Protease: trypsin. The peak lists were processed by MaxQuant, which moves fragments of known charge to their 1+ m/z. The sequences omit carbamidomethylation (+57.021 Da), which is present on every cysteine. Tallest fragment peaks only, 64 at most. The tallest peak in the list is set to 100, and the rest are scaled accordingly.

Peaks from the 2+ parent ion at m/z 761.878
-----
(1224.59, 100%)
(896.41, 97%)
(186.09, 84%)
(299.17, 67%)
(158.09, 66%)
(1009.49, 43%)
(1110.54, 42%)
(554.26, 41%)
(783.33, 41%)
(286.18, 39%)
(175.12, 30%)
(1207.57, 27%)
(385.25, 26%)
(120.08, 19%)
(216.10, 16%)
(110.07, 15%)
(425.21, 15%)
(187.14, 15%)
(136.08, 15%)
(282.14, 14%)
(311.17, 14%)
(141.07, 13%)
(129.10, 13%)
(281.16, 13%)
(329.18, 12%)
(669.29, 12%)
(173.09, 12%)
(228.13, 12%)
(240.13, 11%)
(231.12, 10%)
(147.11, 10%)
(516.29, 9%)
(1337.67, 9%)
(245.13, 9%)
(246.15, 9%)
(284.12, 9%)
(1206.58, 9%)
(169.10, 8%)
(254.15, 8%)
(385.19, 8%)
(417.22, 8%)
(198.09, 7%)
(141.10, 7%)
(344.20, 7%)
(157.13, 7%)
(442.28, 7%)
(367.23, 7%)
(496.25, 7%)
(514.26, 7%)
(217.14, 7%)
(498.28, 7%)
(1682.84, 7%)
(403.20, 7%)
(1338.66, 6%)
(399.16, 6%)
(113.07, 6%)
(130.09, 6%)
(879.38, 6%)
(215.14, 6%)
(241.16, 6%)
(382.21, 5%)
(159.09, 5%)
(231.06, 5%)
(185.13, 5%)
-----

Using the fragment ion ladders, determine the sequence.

A precursor at m/z 761.878 with charge 2+ means a neutral mass of 1521.741 Da.

Series: y; read from: C-terminus; start: water plus a proton (19.018):
y1 175.12: +156.10 = R
y3 425.21: +250.09 = possibly S + Y
y4 554.26: +129.05 = E
y5 669.29: +115.03 = D
y6 783.33: +114.04 = N
y7 896.41: +113.08 = L/I
y8 1009.49: +113.08 = L/I
y9 1110.54: +101.05 = T
y10 1224.59: +114.05 = N
y11 1337.67: +113.08 = L/I
What is left from the last y ion to MH+: 185.08 = possibly A + N, or G + Q

Series: b; read from: N-terminus; start: a proton (1.007):
b2 186.09: +185.08 = possibly A + N, or G + Q
b3 299.17: +113.08 = L/I
b5 514.26: +215.09 = possibly N + T, or Q + S

So far the sequence reads (185.08 Da)LNTLLNDE(250.09 Da)R, with masses in place of the unread parts. Mass does not tell L from I, so L stands for either.

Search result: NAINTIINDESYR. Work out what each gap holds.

185.08 Da is NA, whose residues add up to 185.080.
250.09 Da is SY, whose residues add up to 250.095.
The whole peptide comes to 1521.742 Da, against 1521.741 measured.

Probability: 0.99
Fragment matches: 175.12 is y1 | 425.21 is y3 | 554.26 is y4 | 669.29 is y5 | 783.33 is y6 | 896.41 is y7 | 1009.49 is y8 | 1110.54 is y9 | 1224.59 is y10 | 1337.67 is y11 | 186.09 is b2 | 299.17 is b3 | 514.26 is b5 | 879.38 is y7-NH3 | 1206.58 is y10-H2O | 1207.57 is y10-NH3 | 281.16 is b3-H2O | 282.14 is b3-NH3 | 496.25 is b5-H2O | 158.09 is a2 | 157.13 is internal AI-CO | 185.13 is internal AI | 187.14 is internal TI-CO | 198.09 is internal NT-H2O | 215.14 is internal TI | 216.10 is internal NT | 228.13 is internal IN | 311.17 is internal INT-H2O | 329.18 is internal INT | 136.08 is immonium Y